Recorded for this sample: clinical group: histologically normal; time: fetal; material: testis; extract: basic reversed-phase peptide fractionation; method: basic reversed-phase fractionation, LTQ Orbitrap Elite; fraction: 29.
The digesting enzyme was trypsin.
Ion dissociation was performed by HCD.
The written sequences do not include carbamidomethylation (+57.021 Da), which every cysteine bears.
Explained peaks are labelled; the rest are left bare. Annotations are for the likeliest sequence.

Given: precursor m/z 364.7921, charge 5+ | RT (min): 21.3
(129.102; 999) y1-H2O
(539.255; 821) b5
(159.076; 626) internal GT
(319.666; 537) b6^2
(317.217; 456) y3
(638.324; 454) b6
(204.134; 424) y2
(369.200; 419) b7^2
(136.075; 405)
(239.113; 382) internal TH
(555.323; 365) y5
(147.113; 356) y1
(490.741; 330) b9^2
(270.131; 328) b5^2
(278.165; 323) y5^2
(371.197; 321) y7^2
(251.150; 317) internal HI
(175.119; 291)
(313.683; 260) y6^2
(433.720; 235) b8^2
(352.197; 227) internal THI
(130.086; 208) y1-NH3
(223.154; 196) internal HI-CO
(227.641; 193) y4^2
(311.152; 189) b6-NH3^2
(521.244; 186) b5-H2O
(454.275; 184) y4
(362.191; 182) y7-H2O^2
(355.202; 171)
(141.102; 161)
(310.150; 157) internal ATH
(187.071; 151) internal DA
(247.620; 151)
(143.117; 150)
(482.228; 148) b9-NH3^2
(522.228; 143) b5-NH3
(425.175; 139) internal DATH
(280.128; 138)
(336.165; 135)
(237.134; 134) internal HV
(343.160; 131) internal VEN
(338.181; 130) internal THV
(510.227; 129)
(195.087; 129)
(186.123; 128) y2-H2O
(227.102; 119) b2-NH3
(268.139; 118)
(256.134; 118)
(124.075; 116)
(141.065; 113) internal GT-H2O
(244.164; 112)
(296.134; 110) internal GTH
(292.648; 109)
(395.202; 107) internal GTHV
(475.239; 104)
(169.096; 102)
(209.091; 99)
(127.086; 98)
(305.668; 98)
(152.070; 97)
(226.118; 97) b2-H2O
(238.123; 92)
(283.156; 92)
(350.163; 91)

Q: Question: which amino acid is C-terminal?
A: That is lysine (K).

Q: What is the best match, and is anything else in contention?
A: KDGTHVVENVDATHIGK
Assignment confidence: confident

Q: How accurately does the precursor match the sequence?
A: Taking 364.7918 as the calculated m/z, the error equals +0.9 ppm.

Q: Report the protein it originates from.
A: Coagulation factor XIII A chain (F13A1, P00488), residues 447 to 463.

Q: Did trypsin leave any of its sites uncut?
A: 1, located after K1.

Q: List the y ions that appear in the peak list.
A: y1, y2, y3, y4, y5, y6 and y7.